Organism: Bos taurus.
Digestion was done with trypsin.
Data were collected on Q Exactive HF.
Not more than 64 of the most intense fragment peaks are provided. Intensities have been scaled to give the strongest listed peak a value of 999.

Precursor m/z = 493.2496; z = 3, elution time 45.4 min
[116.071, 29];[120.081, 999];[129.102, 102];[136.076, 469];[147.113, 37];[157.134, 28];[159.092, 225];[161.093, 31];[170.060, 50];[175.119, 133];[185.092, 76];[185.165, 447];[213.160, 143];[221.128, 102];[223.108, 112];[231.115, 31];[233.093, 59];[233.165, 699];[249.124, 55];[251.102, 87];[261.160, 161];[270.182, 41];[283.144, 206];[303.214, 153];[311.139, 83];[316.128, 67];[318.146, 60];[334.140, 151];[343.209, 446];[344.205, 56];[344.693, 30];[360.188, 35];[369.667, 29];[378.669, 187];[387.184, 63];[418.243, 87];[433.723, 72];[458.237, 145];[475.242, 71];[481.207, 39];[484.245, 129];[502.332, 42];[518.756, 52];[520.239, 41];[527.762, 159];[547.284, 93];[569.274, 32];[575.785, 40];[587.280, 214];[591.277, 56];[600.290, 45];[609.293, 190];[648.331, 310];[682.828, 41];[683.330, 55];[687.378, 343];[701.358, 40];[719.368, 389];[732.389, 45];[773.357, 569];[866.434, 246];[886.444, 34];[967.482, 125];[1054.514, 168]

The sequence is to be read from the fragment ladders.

Converting the precursor at m/z 493.2496 (3+) to neutral mass gives 1476.727 Da.

y ladder (C-terminus first), start = water + proton (19.018):
y1 147.113: +128.095 = K
y2 303.214: +156.101 = R
y3 418.243: +115.029 = D
y4 547.284: +129.041 = E
y5 648.331: +101.047 = T
y6 719.368: +71.037 = A
y7 866.434: +147.066 = F
y8 967.482: +101.048 = T
y9 1054.514: +87.032 = S
Last y ion to MH+: 423.22 = residues left unassigned

That gives <423.22>STFATEDRK; these steps do not settle the rest.

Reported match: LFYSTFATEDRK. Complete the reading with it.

LFY weighs 423.216, for the gap of 423.22.
Total: 1476.725 Da calculated, 1476.727 Da from the precursor.

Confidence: very strong
Fragment annotation: {"immonium F": 120.081, "a2": 233.165, "immonium Y": 136.076, "y6": 719.368, "y5": 648.331, "y7": 866.434, "int. FY-CO": 283.144, "y10^2": 609.293, "y9": 1054.514, "b2": 261.160, "y9^2": 527.762, "y2": 303.214, "y8^2": 484.245, "y8": 967.482, "int. YS-CO": 223.108, "int. TF-CO": 221.128, "y1-H2O": 129.102, "y4": 547.284, "y3": 418.243, "int. YS": 251.102, "int. FY": 311.139, "y7^2": 433.723, "y8-H2O^2": 475.242, "int. YS-H2O": 233.093, "int. TF": 249.124, "y11^2 13C": 683.330, "y9-H2O^2": 518.756, "y10-H2O^2": 600.290, "y11^2": 682.828, "y6-H2O": 701.358, "y1": 147.113, "y6^2": 360.188, "int. TF-H2O": 231.115}
Probable co-eluting peptide: VLWEDPAR, charge 2, m/z 493.26; its peaks: y1 175.119, b2 213.160, y3 343.209, y4 458.237, y5 587.280, y6 773.357, y7 886.444